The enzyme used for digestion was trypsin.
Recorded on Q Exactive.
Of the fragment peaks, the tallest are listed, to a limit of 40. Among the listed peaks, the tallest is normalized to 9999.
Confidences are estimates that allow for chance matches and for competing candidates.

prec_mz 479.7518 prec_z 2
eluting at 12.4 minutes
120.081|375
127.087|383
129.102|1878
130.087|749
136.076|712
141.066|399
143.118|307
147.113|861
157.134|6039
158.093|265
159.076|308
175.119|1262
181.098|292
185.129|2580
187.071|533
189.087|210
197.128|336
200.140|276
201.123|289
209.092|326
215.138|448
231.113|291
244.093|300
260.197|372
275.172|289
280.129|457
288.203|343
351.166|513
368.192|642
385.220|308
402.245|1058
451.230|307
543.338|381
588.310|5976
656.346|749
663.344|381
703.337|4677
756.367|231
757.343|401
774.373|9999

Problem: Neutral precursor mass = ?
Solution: Evaluating 2 × (m/z − 1.00728) gives 957.489 Da.

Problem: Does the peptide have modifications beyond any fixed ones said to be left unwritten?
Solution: The answer is no.

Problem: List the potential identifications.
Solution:
1. ALADGENLR, probability 0.99

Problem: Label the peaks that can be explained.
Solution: a2+ 157.134; y1-NH3+ 158.093; internal AD-CO 159.076; y1+ 175.119; b2+ 185.129; internal AD 187.071; internal EN 244.093; y2+ 288.203; y3-NH3+ 385.220; y3+ 402.245; y5+ 588.310; y6+ 703.337; y7-H2O+ 756.367; y7-NH3+ 757.343; y7+ 774.373

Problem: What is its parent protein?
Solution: GrpE protein homolog (LOC551769, A0A7M7GSS6), residues 102 to 110.

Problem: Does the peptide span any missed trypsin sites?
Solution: None were missed.

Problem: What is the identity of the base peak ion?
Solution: The annotation at m/z 774.373 is y7+, which stands for the last 7 residues (ADGENLR), charge 1+.

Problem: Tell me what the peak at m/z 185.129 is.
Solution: m/z 185.129 is identified as b2+, representing the first 2 residues (AL), charge 1+.